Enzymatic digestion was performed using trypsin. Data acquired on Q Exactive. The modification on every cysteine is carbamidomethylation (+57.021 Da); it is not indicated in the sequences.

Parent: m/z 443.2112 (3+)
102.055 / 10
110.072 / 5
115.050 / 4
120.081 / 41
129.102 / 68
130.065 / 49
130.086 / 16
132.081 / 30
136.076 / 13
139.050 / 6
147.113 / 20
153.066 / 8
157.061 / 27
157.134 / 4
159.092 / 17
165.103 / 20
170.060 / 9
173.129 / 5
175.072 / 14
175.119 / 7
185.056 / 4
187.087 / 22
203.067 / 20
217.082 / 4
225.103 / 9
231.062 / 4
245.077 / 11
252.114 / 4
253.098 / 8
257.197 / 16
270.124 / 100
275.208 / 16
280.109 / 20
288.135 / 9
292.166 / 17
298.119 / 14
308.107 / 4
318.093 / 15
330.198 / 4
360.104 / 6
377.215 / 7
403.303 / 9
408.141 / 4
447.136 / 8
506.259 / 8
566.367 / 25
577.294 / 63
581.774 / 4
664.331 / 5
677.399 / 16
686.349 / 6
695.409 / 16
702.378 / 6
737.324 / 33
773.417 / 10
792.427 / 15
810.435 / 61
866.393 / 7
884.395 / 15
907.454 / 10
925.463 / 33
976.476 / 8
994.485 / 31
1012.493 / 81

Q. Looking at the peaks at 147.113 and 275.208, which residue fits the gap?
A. The gap is 128.095, which matches lysine (K), residue mass 128.095.

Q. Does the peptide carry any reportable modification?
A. None to report.

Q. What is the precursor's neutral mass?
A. 1326.612 Da, obtained as 3 × (m/z − 1.00728).

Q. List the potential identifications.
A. EWSDDEYKKK
Conf.: near certain
Other possibilities: none found

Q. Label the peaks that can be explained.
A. y8 1012.493, y1-H2O 129.102, y6 810.435, y7 925.463, y8-H2O 994.485, y4 566.367, y1 147.113, Imm-W 159.092, y5 695.409, y2-H2O 257.197, y5-H2O 677.399, y2 275.208, y1-NH3 130.086, int. SDD 318.093, y6-H2O 792.427, b2-H2O 298.119, Imm-Y 136.076, y7-H2O 907.454, a1 102.055, y3 403.303, a2 288.135, int. SDDE 447.136, int. DDE 360.104, int. DEY 408.141

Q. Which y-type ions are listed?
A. y1, y2, y3, y4, y5, y6, y7 and y8.

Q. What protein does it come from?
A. Metalloprotease TldD/E C-terminal domain-containing protein (FUT82_12650, A0A0B7GWA9, Treponema phagedenis), residues 190 to 199.

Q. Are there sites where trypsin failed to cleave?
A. Yes; the enzyme missed 2, after K8 and K9.